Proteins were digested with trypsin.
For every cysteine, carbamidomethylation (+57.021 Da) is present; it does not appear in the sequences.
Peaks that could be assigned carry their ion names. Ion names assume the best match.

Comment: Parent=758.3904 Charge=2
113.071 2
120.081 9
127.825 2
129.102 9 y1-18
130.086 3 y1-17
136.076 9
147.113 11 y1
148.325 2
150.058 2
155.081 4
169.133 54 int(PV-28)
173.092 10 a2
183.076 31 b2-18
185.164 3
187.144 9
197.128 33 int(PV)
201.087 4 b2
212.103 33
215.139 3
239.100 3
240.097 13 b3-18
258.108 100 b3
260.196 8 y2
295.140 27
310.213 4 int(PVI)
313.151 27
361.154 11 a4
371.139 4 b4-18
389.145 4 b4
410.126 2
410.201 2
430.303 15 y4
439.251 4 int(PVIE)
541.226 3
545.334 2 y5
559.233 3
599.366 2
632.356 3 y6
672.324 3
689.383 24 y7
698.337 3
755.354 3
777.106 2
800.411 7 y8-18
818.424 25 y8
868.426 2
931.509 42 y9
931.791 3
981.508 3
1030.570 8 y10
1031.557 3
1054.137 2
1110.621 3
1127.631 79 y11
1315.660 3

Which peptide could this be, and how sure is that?
EAGMPVIEGSDGLLK
Confidence: almost certain
Competing matches: none found

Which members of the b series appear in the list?
b2, b3 and b4.

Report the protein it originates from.
Biotin carboxylase (accC, A0AAN1K069, Helicobacter pylori), residues 139 to 153; it is shared, with other genes numbering 13.

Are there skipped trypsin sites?
No missed sites.